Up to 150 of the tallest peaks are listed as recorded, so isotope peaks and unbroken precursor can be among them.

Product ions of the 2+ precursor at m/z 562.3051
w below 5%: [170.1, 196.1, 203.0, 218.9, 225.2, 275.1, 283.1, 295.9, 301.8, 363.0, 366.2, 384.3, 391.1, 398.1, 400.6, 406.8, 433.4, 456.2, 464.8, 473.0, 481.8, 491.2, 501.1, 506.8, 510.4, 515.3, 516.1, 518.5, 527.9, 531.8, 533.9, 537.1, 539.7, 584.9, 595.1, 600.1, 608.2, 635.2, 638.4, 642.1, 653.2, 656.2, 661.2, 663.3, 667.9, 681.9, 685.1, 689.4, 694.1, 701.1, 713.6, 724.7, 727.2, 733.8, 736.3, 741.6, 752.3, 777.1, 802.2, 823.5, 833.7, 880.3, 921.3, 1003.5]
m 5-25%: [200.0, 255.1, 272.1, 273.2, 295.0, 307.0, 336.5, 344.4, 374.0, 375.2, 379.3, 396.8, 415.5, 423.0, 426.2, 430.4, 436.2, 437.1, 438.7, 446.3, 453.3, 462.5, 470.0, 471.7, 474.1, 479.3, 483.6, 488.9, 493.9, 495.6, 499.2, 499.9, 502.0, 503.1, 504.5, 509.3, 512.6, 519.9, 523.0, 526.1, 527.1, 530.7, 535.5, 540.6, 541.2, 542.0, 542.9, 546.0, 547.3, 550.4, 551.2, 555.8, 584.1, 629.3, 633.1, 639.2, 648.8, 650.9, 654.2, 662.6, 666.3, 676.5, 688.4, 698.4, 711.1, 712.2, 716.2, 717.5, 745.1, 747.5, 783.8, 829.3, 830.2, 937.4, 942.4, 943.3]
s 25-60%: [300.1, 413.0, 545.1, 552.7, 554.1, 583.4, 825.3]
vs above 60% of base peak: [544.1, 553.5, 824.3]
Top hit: WLLQFGGFR - 99%
PTMs: none; Chemical formula: C56H78N14O11; Monoisotopic mass: 1122.5974 Da; Mass error: -1.6 ppm; Bonds covered: 5 of 8; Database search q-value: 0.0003; Measured neutral mass: 1122.596 Da; Order taken from the database: L3-Q4, G7-R9
Assigned peaks: 379.3 -> y_3, 436.2 -> y_4, 583.4 -> y_5, 824.3 -> y_7, 937.4 -> y_8, 300.1 -> b_2, 541.2 -> b_4, 688.4 -> b_5, 272.1 -> a_2, 413.0 -> b_3 or y_7^2, 553.5 -> parent-H2O^2, 554.1 -> parent-NH3^2, 689.4 -> b_5 isotope, 825.3 -> y_7 isotope

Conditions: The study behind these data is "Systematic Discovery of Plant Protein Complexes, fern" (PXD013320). Organism: Ceratopteris richardii. The sample was digested using trypsin. Acquisition instrument: Orbitrap Fusion. Fragments were measured at unit resolution, so match them within 0.5 m/z.